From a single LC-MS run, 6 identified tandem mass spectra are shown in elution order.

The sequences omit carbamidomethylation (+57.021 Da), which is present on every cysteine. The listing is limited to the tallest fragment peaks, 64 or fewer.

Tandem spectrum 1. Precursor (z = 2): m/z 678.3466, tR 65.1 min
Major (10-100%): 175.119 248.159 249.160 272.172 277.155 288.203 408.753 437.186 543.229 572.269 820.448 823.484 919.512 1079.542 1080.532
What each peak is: y7 (820.448); y8 +V (919.512); y9 +C (1079.542); b2 +YL (277.155); b3 +C (437.186); a2 (249.160)
Possible sequences:
  YLCVSEDTLKK 0.90
Error: -1.2 ppm
Precursor neutral mass: 1354.679 Da

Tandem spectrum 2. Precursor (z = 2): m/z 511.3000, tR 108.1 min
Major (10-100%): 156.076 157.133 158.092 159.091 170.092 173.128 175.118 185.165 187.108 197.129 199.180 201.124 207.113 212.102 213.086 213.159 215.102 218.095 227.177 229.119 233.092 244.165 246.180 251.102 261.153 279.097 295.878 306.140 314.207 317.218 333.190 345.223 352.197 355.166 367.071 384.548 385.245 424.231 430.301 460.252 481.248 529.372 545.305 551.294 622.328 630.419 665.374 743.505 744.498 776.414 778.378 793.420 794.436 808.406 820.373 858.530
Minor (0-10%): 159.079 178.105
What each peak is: y2 +VK (246.180); y3 +A (317.218); y4 +L (430.301); y5 +V (529.372); y6 +T (630.419); y7 +I (743.505); y8 +D (858.530); b2 +YD (279.097); b7 (776.414); a2 (251.102); int. ITV (314.207); int. TVLA (385.245)
Possible sequences:
  YDITVLAVK 0.99
Error: -0.1 ppm
Precursor neutral mass: 1020.585 Da

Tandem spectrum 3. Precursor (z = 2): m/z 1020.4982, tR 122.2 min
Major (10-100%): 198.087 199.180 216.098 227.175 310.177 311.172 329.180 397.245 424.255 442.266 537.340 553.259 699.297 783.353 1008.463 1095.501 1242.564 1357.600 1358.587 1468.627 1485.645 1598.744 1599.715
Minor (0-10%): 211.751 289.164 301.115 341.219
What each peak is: y2 +YK (310.177); y4 +QD (553.259); y6 +TE (783.353); y8 +PQ (1008.463); y9 +S (1095.501); y10 +F (1242.564); y11 +D (1357.600); y12 +Q (1485.645); y13 +L (1598.744); b2 +LL (227.175); b3 +N (341.219); b4 +T (442.266); y12-NH3 (1468.627); b4-H2O (424.255); b5-H2O (537.340); a2 (199.180); int. NT-H2O (198.087); int. NT (216.098); int. LNT-H2O (311.172); int. LNT (329.180); int. PQTEQD (699.297)
Possible sequences:
  LLNTLQDFSPQTEQDYK 0.99
Error: -1.4 ppm
Precursor neutral mass: 2038.982 Da

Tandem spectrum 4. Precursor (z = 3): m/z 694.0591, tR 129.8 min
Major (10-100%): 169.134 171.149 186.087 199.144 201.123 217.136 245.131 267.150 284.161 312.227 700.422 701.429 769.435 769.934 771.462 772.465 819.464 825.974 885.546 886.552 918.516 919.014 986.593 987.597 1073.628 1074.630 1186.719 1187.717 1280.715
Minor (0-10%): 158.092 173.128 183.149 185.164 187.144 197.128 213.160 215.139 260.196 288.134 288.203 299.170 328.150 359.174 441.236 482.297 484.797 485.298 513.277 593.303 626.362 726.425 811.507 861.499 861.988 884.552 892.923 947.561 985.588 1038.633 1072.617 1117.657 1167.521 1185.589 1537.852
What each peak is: y2 +IK (260.196); y7 (819.464); y8 +K (947.561); y10 +GI (1117.657); y11 +Y (1280.715); y14 +SGI (1537.852); y14++ (769.435); y15++ +I (825.974); y16++ +A (861.499); y17++ +N (918.516); b2 +LM (245.131); b3 +N (359.174); a2 (217.136); y14++ isotope (769.934); y17++ isotope (919.014)
Possible sequences:
  LMNAISGIYGIKPAYEVIK 0.90
Error: +5.6 ppm
Precursor neutral mass: 2079.155 Da

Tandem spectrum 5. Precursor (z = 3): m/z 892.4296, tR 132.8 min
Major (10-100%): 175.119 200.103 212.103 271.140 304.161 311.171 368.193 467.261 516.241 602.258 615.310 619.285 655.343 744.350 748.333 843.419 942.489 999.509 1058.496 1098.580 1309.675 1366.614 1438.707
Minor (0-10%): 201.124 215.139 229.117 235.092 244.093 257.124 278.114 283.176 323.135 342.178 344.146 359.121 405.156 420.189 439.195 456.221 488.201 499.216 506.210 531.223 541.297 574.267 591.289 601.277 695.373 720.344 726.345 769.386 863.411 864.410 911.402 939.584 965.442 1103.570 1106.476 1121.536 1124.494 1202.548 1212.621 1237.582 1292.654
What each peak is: y1 +R (175.119); y2 +E (304.161); y4 +PD (516.241); y5 +V (615.310); y6 +E (744.350); y7 +V (843.419); y8 +V (942.489); y9 +G (999.509); y10 +V (1098.580); y11 +N (1212.621); y12 +P (1309.675); y12++ (655.343); y13 +E (1438.707); b2 +AQ (200.103); b3 +A (271.140); b4 +A (342.178); b5 +N (456.221); b6 +Y (619.285); b8 +PF (863.411); b10 +CT (1124.494); b12 +IE (1366.614); y4-NH3 (499.216); y6-H2O (726.345); y12-NH3 (1292.654); b5-NH3 (439.195); b6-H2O (601.277); b6-NH3 (602.258); b10-H2O (1106.476); a6 (591.289); int. VE-CO (201.124); int. PN (212.103); int. TI (215.139); int. VE (229.117); int. AAN (257.124); int. NY (278.114); int. PNV (311.171); int. PNVG (368.193); int. PFC (405.156); int. AANY (420.189); int. PNVGV (467.261); int. PFCT (506.210); int. PFCTIE (748.333); b8 isotope (864.410)
Possible sequences:
  AQAANYPFCTIEPNVGVVEVPDER 0.99
Error: -1.0 ppm
Precursor neutral mass: 2674.267 Da

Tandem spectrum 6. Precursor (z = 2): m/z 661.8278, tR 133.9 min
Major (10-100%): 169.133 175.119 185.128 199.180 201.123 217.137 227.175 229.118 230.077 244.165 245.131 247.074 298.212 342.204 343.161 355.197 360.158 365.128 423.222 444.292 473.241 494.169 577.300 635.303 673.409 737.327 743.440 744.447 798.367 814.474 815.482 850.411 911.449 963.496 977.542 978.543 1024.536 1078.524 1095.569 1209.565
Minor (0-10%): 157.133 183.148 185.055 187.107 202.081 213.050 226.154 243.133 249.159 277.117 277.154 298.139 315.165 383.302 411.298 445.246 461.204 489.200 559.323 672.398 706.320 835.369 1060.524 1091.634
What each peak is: y2 +PK (244.165); y5 +GFE (577.300); y6 +C (737.327); y7 +L (850.411); y8 +L (963.496); y9 +D (1078.524); y10 +M (1209.565); b2 +LM (245.131); b3 +D (360.158); b4 +L (473.241); y2-H2O (226.154); y3-H2O (355.197); a2 (217.137); a4 (445.246); int. DLL (342.204); int. CGF (365.128); int. CGFE (494.169)
Possible sequences:
  LMDLLCGFEPK 0.99
Error: +0.0 ppm
Precursor neutral mass: 1321.641 Da

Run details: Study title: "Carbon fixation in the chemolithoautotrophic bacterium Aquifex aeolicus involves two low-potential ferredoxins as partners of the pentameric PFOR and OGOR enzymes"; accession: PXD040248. The sample was taken from Aquifex aeolicus. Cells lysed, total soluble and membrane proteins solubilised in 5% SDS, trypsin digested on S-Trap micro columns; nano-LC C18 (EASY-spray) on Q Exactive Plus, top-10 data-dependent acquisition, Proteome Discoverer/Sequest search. Experimental condition: strain: VF5; material: cells; medium: SME mineral medium with thiosulfate under H2/CO2; time: late exponential phase; extract: total protein extract (5% SDS), S-Trap digestion. Digestion of the proteins employed trypsin. Precursor fragmentation: HCD.